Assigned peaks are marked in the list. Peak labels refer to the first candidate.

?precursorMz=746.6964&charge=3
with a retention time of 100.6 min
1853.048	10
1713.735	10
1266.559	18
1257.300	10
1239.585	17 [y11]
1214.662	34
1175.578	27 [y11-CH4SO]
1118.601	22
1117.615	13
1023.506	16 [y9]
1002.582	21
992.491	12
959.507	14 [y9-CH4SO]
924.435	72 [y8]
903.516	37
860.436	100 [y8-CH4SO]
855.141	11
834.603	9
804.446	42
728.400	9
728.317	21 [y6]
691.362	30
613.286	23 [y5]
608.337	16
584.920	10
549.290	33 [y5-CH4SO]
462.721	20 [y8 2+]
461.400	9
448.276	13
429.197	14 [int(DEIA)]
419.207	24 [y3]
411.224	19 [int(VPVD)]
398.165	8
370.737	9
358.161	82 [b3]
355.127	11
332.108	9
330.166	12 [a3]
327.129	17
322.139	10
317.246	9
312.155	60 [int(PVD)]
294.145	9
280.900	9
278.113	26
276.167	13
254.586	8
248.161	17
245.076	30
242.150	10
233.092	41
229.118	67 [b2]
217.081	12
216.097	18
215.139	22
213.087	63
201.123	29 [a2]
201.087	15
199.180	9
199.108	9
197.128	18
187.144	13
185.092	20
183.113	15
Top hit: IDEIAESQLSEVPVDGHPM(+15.99)R [strong]
Mods: oxidation on M19
Molecular formula: C94H152N26O35S
Theoretical neutral mass: 2237.0634 Da
Share of listed intensity explained: 45%
Backbone bonds with an ion: 8 of 19
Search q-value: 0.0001
Protein: DNA helicase, putative (CT1622, Q8KC08)
Protein positions: 518-537
Taxon: Chlorobaculum tepidum
Looks chimeric with: YNPDVVLNETVTK, 2+, precursor 746.39. Ions: y2 248.161, b2 278.113, y4 448.276, y6 691.362, y7 804.446, y8 903.516, y9 1002.582, y10 1117.615, y11 1214.662

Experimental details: Taxonomy: Chlorobaculum tepidum TLS. Experimental condition: material: whole cell lysate; time: 20 hours post incubation. Protease for the digest: trypsin. Fragmented by HCD.